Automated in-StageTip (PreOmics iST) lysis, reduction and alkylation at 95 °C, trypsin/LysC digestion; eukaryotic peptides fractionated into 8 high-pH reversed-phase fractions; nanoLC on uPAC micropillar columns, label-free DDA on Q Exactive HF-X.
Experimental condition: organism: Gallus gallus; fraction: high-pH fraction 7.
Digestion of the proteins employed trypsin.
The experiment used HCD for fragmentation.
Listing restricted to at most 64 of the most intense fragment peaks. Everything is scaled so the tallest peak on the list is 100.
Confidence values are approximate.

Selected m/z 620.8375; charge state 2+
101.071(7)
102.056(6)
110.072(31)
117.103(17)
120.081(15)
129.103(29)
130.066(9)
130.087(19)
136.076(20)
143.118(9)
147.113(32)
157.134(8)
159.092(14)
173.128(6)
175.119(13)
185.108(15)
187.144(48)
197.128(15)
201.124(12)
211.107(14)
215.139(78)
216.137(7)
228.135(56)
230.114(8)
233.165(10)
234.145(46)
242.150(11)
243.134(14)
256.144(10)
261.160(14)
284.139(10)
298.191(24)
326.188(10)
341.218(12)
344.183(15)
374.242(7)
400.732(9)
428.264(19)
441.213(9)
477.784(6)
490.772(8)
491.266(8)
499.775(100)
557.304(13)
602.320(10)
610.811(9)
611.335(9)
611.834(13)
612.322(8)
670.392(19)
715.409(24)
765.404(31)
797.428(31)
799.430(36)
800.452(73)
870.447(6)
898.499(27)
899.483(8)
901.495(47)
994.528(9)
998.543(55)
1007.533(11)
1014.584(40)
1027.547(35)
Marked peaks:
147.11 y1 +K
234.15 y2 +S
602.32 y5 +RPD
715.41 y6 +L
901.50 y7 +W
998.54 y8 +P
499.78 y8++
243.13 b2 +EL
1007.53 b8
129.10 y1-H2O
130.09 y1-NH3
216.14 y2-H2O
490.77 y8-H2O++
491.27 y8-NH3++
102.06 a1
215.14 a2
611.83 prec-H2O++
612.32 prec-NH3++
765.40 int PWLRPD
159.09 immonium W
Best match: ELPWLRPDSK
Confidence: firm
Mods: none
Precursor error: -0.6 ppm
Intensity explained: 42%
Cleavages seen: 6 of 9
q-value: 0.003
Protein: S-adenosylmethionine synthase (MAT1A, E1C735)
Protein positions: 173-182